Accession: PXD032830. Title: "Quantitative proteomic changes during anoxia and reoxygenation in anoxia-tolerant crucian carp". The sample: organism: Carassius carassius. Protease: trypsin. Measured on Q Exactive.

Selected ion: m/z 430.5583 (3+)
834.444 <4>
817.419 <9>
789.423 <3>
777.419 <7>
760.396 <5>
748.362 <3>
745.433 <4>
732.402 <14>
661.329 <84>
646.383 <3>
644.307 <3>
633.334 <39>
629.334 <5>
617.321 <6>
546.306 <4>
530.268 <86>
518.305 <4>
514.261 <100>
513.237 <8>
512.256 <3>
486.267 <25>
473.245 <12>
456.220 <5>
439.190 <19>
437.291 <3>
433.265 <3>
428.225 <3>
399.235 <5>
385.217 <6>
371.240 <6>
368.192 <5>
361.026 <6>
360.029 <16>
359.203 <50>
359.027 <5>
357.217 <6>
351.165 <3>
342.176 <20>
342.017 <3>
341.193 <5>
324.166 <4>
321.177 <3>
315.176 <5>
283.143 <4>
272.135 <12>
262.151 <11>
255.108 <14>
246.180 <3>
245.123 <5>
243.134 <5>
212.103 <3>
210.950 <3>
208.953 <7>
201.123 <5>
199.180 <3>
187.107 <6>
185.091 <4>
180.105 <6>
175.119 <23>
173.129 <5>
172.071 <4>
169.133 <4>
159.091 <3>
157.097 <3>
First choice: DRLEFVGNPSR
Match confidence: 99%
Mods: none
Chemical formula: C55H88N18O18
Monoisotopic mass: 1288.6524 Da
Explained intensity: 79%
Backbone bonds with an ion: 9 of 10
Identified fragments: internal-VG (157.097), internal-GN (172.071), y(1) (175.119), y(3)(2+) (180.105), internal-PS (185.091), internal-NP (212.103), internal-LE (243.134), y(2)-NH3 (245.123), b(2)-NH3 (255.108), y(2) (262.151), b(2) (272.135), y(3)-H2O (341.193), y(3)-NH3 (342.176), y(3) (359.203), b(3)-NH3 (368.192), b(3) (385.217), internal-RLE (399.235), y(4)-NH3 (456.220), y(4) (473.245), a(4) (486.267), y(5)-H2O (512.256), y(5)-NH3 (513.237), b(4) (514.261), y(5) (530.268), internal-RLEF (546.306), y(6) (629.334), a(5) (633.334), b(5)-NH3 (644.307), b(5) (661.329), a(6) (732.402), b(6) (760.396), a(7) (789.423), b(7) (817.419)